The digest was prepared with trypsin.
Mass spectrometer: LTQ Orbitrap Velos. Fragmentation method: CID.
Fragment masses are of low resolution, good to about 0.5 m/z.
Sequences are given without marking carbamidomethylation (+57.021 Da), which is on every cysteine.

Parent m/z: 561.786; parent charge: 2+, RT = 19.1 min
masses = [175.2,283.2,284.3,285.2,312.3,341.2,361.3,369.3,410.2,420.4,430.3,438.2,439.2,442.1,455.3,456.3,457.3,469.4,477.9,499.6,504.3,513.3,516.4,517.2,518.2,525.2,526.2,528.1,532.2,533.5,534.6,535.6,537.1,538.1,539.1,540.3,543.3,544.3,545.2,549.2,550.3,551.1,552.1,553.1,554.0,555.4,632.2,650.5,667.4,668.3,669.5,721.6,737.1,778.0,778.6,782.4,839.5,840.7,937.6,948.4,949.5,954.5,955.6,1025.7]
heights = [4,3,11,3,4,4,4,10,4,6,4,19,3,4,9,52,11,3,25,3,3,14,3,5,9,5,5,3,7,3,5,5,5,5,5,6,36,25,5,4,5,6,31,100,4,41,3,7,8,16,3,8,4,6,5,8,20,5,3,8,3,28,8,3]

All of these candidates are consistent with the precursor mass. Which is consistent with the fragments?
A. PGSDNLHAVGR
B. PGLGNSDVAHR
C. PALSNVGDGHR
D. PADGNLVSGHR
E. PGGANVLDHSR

Chosen: D (PADGNLVSGHR). Ion types: b and y; matched: 7 for A, 7 for B, 8 for C, 18 for D and 8 for E.

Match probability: 0.99
Identified fragments: 175.2 y1 | 284.3 b3 | 312.3 y2 | 341.2 b4 | 369.3 y3 | 438.2 b5-NH3 or y4-H2O | 455.3 b5 | 456.3 y4 | 457.3 y4 iso1 | 477.9 y9²⁺ | 513.3 y10²⁺ | 550.3 b6-H2O | 553.1 p-H2O²⁺ | 555.4 y5 | 667.4 b7 | 668.3 y6 | 669.5 y6 iso1 | 782.4 y7 | 839.5 y8 | 840.7 y8 iso1 | 948.4 b10 | 949.5 b10 iso1 | 954.5 y9 | 955.6 y9 iso1 | 1025.7 y10